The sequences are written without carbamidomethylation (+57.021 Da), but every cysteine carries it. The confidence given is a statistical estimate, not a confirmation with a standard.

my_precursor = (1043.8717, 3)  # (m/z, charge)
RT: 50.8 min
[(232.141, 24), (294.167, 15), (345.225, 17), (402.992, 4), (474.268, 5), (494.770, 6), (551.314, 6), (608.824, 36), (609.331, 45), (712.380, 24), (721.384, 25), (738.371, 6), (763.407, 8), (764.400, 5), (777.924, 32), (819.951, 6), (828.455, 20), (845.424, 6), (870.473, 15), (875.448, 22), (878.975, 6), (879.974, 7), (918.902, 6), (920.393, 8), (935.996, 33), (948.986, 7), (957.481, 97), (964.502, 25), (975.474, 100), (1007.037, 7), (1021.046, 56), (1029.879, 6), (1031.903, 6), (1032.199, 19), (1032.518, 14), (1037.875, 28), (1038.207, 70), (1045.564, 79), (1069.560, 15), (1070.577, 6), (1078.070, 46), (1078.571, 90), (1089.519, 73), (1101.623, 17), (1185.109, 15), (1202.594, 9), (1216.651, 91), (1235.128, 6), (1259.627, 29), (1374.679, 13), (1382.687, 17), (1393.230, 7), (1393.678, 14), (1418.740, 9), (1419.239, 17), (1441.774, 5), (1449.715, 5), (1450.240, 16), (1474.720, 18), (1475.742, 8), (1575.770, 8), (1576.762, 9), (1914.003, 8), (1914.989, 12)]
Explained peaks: 232.141 (y2), 345.225 (y3), 474.268 (y4), 763.407 (y7), 975.474 (y9), 1089.519 (y10), 1202.594 (y11), 1259.627 (y12), 1474.720 (y14), 1575.770 (y15), 957.481 (y19^2), 1418.740 (y28^2), 294.167 (b2), 875.448 (b8), 494.770 (b9^2), 1101.623 (b10), 551.314 (b10^2), 1216.651 (b11), 608.824 (b11^2), 1441.774 (b14), 721.384 (b14^2), 777.924 (b15^2), 828.455 (b16^2), 878.975 (b17^2), 935.996 (b18^2), 964.502 (b19^2), 1021.046 (b20^2), 1078.070 (b21^2), 1449.715 (b28^2), 948.986 (y19-NH3^2), 712.380 (b14-H2O^2), 870.473 (b17-NH3^2), 1069.560 (b21-NH3^2), 1037.875 (parent-H2O^3), 1038.207 (parent-NH3^3), 609.331 (b11^2 M+1), 1078.571 (b21^2 M+1), 1419.239 (y28^2 M+1), 1576.762 (y15 M+1)
Putative peptide: HRPGAQEVLIDPGALTTNGINPDTSTEIGR [99%]
Modifications: none
Calculated mass: 3128.5851 Da
Mass error: +2.6 ppm
Explained intensity: 79%
Protein match: Trafficking protein particle complex subunit 9 (TRAPPC9, Q96Q05)
Organism: Homo sapiens
Order not fixed by the main ion series: H1-R2, P3-V8, P12-A14, P22-D23, T24-T26, G29-R30

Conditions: The material is from Homo sapiens. Peptides were produced with trypsin as the protease. The spectra were recorded with HCD fragmentation.